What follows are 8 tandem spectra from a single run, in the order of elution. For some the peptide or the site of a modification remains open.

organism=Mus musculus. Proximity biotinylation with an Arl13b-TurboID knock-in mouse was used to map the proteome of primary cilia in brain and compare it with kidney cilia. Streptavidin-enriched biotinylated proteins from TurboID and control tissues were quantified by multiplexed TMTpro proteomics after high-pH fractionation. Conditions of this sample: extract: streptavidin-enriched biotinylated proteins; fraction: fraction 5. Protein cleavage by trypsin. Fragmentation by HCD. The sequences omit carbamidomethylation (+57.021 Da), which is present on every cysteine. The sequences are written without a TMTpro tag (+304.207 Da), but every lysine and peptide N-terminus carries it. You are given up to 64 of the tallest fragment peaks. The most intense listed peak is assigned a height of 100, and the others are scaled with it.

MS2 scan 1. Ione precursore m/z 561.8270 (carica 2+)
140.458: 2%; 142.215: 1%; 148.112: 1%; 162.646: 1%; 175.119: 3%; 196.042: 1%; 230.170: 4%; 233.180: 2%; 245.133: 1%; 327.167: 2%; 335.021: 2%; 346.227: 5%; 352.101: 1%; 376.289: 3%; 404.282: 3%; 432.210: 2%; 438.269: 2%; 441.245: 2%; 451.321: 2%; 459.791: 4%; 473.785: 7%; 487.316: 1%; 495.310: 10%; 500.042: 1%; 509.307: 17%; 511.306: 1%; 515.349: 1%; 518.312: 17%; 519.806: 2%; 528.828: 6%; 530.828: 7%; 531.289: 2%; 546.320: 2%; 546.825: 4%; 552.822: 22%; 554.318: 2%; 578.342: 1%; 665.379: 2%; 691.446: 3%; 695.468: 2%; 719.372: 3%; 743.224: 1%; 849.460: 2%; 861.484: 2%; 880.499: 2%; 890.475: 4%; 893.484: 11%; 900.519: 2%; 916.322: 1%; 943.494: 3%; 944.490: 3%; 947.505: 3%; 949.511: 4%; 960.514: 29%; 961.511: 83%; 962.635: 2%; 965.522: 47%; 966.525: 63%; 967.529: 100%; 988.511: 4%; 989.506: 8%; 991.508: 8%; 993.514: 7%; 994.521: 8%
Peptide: none found

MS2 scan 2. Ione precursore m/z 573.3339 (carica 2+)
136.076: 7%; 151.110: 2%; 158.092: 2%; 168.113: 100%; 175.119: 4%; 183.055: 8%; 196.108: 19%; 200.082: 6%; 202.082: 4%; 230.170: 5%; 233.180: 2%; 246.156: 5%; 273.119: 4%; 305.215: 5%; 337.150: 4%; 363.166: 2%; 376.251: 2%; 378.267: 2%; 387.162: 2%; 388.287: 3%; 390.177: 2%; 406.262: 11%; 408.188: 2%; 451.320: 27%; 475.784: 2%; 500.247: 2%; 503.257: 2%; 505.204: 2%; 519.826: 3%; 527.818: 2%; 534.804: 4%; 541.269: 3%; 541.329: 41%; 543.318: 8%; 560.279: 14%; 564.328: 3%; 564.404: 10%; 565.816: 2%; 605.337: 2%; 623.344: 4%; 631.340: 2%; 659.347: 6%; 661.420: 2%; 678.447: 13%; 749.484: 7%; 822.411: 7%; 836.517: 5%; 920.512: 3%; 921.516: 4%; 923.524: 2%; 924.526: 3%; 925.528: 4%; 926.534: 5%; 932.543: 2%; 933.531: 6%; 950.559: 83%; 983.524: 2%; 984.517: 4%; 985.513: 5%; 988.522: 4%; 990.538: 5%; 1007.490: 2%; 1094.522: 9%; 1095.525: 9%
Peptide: unknown

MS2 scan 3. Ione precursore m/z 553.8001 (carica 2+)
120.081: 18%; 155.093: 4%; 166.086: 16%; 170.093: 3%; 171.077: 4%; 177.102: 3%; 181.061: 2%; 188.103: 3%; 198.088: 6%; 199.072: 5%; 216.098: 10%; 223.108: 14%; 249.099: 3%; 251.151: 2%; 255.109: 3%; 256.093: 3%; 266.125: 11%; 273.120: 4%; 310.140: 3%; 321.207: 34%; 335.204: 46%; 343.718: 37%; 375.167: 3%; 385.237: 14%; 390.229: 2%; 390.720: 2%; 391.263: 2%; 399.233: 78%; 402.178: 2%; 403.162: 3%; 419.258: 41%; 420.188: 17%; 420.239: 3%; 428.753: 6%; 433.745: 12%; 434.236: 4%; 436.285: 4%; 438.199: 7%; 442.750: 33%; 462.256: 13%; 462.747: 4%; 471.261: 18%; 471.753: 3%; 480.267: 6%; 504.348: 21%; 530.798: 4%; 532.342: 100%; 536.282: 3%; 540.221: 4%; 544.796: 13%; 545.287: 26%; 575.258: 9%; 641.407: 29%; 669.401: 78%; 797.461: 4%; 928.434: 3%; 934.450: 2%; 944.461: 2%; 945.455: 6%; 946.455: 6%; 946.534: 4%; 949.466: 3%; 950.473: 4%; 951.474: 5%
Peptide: none found

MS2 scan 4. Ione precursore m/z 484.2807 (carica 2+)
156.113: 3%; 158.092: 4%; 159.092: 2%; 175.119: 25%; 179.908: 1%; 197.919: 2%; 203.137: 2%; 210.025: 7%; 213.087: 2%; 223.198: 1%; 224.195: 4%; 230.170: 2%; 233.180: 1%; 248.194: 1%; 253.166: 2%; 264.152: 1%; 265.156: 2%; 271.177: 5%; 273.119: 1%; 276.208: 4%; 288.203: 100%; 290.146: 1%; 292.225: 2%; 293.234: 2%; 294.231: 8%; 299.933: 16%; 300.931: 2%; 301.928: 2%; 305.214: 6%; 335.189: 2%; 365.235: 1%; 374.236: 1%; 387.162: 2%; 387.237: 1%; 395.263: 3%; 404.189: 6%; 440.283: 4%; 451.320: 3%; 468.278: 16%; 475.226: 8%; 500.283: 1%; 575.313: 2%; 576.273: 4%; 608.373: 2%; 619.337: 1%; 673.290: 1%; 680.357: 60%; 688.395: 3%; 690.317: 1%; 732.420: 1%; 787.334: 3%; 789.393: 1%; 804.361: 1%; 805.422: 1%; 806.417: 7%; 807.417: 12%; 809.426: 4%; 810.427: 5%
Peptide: no confident match

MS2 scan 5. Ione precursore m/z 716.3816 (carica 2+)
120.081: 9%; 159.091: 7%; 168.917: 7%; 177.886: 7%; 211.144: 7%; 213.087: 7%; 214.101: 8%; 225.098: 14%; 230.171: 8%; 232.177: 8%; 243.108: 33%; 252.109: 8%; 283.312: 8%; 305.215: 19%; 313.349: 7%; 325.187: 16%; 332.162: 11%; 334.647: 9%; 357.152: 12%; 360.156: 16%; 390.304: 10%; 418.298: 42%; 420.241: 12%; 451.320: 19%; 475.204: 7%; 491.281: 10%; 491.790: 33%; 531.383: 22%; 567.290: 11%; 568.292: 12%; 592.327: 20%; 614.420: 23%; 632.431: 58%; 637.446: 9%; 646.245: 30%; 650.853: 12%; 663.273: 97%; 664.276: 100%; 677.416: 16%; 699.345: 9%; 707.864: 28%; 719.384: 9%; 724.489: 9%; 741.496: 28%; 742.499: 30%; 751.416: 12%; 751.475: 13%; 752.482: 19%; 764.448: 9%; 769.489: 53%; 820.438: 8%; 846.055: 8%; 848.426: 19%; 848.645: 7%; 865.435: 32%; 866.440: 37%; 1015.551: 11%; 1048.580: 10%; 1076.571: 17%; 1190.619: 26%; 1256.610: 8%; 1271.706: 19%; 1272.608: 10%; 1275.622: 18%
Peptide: unknown

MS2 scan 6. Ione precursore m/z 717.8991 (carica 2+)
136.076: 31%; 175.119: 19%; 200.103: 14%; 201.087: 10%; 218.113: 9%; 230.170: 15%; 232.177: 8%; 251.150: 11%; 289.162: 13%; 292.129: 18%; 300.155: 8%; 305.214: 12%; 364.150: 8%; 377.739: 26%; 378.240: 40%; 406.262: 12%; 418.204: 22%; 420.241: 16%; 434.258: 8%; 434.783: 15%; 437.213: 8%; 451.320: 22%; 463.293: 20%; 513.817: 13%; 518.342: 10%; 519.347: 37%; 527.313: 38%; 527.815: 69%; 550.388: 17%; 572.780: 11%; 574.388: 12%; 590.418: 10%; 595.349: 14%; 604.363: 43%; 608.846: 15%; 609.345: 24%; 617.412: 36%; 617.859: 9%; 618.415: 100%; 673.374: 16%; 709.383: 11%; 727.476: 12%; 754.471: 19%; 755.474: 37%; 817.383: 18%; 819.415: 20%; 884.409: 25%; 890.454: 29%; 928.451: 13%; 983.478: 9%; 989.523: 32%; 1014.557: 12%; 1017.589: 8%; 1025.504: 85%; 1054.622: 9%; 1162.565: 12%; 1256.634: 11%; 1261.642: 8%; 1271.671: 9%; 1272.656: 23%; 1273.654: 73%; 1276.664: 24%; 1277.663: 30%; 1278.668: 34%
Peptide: unassigned

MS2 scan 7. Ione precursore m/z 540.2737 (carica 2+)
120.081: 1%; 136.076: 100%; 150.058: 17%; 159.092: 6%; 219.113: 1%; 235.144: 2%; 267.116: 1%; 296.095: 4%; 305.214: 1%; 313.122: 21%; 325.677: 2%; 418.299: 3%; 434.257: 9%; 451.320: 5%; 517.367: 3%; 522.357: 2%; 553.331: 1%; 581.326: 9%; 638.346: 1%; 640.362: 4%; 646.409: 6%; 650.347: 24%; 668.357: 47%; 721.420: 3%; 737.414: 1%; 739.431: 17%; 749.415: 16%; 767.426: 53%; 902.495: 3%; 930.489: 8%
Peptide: no peptide assigned

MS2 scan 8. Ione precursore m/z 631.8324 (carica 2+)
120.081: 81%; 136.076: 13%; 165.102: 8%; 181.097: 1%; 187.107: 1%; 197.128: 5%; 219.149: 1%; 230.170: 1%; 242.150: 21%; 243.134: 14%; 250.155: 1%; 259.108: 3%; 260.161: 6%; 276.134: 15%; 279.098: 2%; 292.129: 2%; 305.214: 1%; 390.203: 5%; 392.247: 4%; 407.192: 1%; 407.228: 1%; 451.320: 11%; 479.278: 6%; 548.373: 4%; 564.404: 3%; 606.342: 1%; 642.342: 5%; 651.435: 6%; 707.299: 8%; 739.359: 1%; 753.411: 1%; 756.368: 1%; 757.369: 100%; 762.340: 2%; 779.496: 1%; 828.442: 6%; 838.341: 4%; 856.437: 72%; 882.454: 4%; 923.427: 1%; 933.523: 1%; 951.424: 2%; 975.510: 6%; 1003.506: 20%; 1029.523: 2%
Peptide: no confident match